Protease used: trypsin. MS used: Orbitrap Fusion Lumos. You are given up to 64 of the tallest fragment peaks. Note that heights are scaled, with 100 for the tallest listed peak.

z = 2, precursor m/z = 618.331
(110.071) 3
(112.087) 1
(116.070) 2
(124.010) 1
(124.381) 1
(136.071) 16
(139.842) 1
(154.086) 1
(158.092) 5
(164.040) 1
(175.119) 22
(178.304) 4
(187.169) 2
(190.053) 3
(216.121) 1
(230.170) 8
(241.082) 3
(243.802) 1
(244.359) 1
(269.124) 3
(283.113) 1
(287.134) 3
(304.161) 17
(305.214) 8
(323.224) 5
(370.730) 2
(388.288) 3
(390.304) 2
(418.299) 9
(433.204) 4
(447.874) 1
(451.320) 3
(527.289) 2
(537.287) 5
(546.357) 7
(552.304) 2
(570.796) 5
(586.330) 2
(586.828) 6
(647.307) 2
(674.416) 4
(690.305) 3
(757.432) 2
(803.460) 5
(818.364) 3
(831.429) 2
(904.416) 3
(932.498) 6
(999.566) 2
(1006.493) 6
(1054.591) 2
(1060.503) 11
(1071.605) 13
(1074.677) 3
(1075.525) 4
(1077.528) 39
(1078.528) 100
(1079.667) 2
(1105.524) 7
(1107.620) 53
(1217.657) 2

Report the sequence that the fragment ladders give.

The precursor, m/z 618.331 with charge state 2+, has neutral mass 1234.647 Da.

From the C-terminus, the y series, with water plus one proton (19.018) as its origin:
y1 175.119: +156.101 = R
y2 304.161: +129.042 = E
y3 433.204: +129.043 = E
y5 690.305: +257.101 = maybe A + W, or E + Q; order not shown
y6 818.364: +128.059 = Q
Last y ion to MH+: 417.29 = L/I with the terminal +304.21

b series read N-terminus first; origin at a proton (1.007):
b1 418.299: +417.292 = L/I with the terminal +304.21
b2 546.357: +128.058 = Q
b3 674.416: +128.059 = Q
b4 803.460: +129.044 = E
b5 932.498: +129.038 = E
From the last b ion to the whole peptide (MH+, less water): 285.15 = maybe E + R, or V + W; order not shown

The matching sequence is (tmtpro)-LQQEEER, which has a calculated mass of 1234.648 Da. The mass differences alone cannot distinguish L from I.

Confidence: 99%
Peaks accounted for:
- 175.119: y1
- 304.161: y2
- 418.299: b1
- 305.214: cleaved tag
- 546.357: b2
- 932.498: b5
- 158.092: y1-NH3
- 803.460: b4
- 433.204: y3
- 674.416: b3
- 287.134: y2-NH3
- 690.305: y5
- 818.364: y6
- 390.304: a1
- 112.087: immonium R-NH3